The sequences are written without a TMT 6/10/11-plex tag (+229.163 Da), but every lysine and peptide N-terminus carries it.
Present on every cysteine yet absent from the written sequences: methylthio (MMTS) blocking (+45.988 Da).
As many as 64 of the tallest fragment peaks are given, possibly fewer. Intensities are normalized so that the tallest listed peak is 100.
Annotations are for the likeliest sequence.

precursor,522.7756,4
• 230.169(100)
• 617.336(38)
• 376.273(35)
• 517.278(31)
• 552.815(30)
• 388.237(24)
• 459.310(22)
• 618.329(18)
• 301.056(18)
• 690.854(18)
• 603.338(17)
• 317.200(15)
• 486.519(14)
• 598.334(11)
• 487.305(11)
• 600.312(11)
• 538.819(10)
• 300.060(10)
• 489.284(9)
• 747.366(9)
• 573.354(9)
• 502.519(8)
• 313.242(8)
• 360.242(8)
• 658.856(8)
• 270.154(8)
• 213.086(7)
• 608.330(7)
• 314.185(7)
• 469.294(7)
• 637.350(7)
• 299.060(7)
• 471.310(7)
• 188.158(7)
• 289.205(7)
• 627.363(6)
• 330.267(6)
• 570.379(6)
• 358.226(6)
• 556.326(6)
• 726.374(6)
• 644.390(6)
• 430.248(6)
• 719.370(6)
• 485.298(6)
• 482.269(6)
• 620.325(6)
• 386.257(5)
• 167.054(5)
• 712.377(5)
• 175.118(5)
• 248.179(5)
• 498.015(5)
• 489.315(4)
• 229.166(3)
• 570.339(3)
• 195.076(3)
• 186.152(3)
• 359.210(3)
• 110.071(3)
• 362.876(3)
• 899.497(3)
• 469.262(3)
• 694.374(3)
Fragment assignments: 376.273 (y1), 637.350 (y3), 317.200 (b1), 388.237 (b2), 517.278 (b3), 618.329 (b4), 747.366 (b5), 552.815 (b6(2+)), 617.336 (b7(2+)), 690.854 (b8(2+)), 726.374 (b9(2+)), 459.310 (y2-CH4SO), 573.354 (y3-CH4SO), 620.325 (y3-NH3), 644.390 (y4-CH4SO), 600.312 (b4-H2O), 608.330 (b7-H2O(2+)), 289.205 (a1), 360.242 (a2), 489.284 (a3), 719.370 (a5), 230.169 (intact tag)
Candidate peptides:
1. SAETEKEM(+15.99)ANM(+15.99)K: 99%
Chemical formula: C78[13C]12H153N18[15N]3O30S2 | Intensity explained: 60% | Observed mass: 2087.073 Da | Residues the ladder does not order: N10-M11

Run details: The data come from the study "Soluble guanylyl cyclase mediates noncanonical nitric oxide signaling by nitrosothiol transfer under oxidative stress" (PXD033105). Organisms in this study: Mus musculus and Rattus norvegicus. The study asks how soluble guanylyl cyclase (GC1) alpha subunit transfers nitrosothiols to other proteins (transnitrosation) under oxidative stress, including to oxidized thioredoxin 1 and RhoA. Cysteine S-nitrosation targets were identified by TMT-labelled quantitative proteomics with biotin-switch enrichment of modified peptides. The proteins had been digested by trypsin. MS used: Q Exactive HF.